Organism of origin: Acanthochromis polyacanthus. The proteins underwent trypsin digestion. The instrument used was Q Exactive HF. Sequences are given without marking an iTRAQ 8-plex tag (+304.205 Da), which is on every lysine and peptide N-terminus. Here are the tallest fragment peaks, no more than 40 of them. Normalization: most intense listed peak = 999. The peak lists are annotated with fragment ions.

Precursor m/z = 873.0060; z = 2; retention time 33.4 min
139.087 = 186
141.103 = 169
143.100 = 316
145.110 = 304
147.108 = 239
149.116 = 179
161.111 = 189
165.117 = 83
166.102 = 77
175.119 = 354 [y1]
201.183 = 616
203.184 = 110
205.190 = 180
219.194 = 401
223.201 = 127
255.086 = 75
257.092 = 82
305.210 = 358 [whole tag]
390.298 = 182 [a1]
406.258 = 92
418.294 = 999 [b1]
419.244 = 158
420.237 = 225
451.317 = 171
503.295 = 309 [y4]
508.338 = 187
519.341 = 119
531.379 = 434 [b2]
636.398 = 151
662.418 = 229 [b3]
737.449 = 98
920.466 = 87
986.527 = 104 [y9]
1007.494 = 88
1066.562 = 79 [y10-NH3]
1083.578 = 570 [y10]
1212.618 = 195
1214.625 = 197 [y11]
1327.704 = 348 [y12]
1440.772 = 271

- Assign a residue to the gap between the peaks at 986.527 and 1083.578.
  A difference of 97.051 is observed; it matches proline (P), residue mass 97.053.

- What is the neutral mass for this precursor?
  With 1.00728 as the proton mass, (m/z − 1.00728) × 2 = 1743.997 Da.

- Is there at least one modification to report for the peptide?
  No, none to report.

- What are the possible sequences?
  IIMPPSALDQLSR, good

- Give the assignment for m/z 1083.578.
  m/z 1083.578 = y10; the last 10 residues (PPSALDQLSR), charge 1+.

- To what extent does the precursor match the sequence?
  m/z calculated: 873.0003. Resulting error: +6.6 ppm.

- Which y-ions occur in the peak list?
  y1, y4, y9, y10, y11 and y12.